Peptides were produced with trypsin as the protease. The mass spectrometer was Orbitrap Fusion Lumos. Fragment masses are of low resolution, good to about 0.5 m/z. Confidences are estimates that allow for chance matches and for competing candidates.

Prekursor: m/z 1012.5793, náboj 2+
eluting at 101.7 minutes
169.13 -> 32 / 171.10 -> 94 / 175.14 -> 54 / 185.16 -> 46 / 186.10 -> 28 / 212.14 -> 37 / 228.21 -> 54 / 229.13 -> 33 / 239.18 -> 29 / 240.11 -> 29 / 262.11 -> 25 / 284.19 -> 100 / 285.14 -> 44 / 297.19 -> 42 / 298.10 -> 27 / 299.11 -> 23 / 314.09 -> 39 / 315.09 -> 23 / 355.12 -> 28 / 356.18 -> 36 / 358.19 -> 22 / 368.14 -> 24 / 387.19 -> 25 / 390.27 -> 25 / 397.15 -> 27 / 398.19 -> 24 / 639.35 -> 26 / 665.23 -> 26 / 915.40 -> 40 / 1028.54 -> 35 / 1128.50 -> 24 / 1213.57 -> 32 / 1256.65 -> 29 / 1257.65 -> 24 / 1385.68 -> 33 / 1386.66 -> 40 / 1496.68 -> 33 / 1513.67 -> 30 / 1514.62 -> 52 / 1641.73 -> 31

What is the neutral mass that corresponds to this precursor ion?
Taking the proton mass 1.00728 off the m/z and then multiplying by 2 gives 2023.144 Da.

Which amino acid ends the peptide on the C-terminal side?
It is arginine (R).

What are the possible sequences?
AVLVKQEEVINIANIQSR
Chance of being right: 99%

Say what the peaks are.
{"b2": 171.10, "y1": 175.14, "y2": 262.11, "b3": 284.19, "a4": 355.12, "y3": 390.27, "b6": 639.35, "y8": 915.40, "y9": 1028.54, "y11": 1256.65, "y11 isotope": 1257.65, "y12": 1385.68, "y13-17": 1496.68, "y13": 1513.67, "y14": 1641.73}

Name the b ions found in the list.
b2, b3 and b6.

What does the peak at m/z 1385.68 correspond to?
For m/z 1385.68, the assignment is y12: the last 12 residues (EEVINIANIQSR), charge 1+.

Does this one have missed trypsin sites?
n = 1; after K5.